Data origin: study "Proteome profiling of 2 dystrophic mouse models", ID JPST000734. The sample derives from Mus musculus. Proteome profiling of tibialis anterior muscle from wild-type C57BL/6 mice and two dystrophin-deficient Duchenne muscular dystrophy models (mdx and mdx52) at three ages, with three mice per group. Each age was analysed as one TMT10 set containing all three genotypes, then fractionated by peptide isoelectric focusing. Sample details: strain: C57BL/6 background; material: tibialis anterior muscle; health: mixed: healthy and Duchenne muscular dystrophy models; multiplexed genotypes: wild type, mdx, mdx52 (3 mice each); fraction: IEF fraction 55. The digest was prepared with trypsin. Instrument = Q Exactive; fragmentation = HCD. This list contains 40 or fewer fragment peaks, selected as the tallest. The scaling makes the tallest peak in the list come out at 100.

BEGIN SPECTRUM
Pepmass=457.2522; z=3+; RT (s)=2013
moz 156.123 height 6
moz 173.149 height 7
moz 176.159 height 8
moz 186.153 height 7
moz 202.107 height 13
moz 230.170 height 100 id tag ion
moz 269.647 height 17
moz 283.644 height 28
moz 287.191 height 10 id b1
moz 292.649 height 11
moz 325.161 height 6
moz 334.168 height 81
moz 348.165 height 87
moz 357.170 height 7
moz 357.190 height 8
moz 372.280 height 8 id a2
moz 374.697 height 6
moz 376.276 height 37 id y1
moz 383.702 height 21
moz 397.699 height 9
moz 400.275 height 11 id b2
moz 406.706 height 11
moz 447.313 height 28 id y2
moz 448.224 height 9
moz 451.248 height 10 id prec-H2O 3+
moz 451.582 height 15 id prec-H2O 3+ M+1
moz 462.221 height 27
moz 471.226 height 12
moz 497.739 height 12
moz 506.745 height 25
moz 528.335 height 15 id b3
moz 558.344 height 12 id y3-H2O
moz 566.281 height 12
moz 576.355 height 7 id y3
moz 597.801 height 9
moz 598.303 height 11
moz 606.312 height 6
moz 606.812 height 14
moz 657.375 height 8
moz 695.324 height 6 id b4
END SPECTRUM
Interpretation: (+229.16)-GLQEVEAK(+229.16) with a calcium ion in place of two protons (+37.947 Da); the site is not settled (high, 90%)
Protein match: Obscurin (Obscn, A2AAJ9); Neutral mass: 1368.735 Da